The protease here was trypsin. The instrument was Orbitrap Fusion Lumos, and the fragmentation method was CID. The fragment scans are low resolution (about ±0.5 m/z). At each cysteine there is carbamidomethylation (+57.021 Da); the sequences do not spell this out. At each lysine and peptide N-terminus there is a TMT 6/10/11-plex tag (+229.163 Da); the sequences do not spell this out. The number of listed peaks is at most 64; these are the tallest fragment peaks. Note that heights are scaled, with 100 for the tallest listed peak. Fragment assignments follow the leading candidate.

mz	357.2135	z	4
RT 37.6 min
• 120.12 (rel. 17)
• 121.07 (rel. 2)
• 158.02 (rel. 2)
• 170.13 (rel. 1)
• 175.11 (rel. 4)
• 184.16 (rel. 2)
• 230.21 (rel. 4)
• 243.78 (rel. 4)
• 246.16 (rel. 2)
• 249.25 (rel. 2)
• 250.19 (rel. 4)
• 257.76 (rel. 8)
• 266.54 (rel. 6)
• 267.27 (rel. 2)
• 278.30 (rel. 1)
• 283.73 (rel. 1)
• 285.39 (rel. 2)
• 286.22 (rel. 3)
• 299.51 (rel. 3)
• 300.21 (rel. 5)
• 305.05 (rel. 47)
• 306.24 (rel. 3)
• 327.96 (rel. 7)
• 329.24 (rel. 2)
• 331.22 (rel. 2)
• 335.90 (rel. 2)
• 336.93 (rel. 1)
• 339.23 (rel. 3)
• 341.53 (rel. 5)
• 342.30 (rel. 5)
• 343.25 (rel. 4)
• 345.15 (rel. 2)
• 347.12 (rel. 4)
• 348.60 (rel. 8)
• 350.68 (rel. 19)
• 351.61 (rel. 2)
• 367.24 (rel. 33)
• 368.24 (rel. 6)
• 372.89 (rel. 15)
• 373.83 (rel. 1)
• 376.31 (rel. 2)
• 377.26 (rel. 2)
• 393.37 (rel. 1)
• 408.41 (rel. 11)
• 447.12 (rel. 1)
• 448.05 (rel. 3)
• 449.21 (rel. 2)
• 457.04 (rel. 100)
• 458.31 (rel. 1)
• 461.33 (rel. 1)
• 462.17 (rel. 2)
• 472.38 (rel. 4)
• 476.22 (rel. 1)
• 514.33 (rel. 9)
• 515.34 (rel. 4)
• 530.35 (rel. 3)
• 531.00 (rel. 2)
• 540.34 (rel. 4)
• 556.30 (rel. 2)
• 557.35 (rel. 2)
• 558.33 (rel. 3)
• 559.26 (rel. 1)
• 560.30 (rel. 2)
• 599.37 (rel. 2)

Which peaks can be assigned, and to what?
| m/z | ion |
|---|---|
| 120.12 | immonium F |
| 257.76 | b2(2+) |
| 305.05 | y6(3+) |
| 339.23 | a1 |
| 367.24 | b1 |
| 368.24 | b1 M+1 |
| 372.89 | y4(2+) |
| 376.31 | y1 |
| 408.41 | y5(2+) |
| 457.04 | y6(2+) |
| 514.33 | b2 |
| 530.35 | y7(2+) |

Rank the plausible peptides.
- HFPAPDRK - 95%

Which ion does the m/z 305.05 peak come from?
m/z 305.05 is identified as y6(3+), representing the last 6 residues (PAPDRK), charge 3+.

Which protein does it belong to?
Protein strawberry notch homolog 1 (Sbno1, Q689Z5), residues 666 to 673.

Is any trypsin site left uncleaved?
Missed cleavages: 1; C-terminal to R7.